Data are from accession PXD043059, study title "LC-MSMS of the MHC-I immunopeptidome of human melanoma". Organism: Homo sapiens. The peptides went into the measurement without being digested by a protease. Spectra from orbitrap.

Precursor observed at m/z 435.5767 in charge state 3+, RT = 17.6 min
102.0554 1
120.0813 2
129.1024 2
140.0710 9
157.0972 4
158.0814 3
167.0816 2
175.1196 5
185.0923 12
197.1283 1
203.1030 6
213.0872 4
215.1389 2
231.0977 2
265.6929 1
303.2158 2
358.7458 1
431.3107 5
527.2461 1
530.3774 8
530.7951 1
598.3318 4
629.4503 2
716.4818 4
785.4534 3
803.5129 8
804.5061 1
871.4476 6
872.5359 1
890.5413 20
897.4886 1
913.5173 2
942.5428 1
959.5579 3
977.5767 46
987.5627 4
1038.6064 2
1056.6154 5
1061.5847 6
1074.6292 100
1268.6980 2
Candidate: ETPSSSSVVKKR 99%
Mods: none; Molecular formula: C54H97N17O20; Calculated mass: 1303.7096 Da; Intensity explained: 82%; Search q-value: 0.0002; Source protein: Phosphatidate phosphatase LPIN1 (LPIN1, Q14693); Residues: 144-155; Organism: Homo sapiens; Precursor neutral mass: 1303.708 Da; Residues whose order the peaks leave open: E1-T2
Peak identities: 175.1196 y(1) | 303.2158 y(2) | 431.3107 y(3) | 530.3774 y(4) | 265.6929 y(4)++ | 629.4503 y(5) | 716.4818 y(6) | 358.7458 y(6)++ | 803.5129 y(7) | 890.5413 y(8) | 977.5767 y(9) | 1074.6292 y(10) | 231.0977 b(2) | 872.5359 y(8)-H2O | 959.5579 y(9)-H2O | 1056.6154 y(10)-H2O | 213.0872 b(2)-H2O | 102.0554 a(1) | 203.1030 a(2) | 157.0972 int. PS-CO | 167.0816 int. PS-H2O | 185.0923 int. PS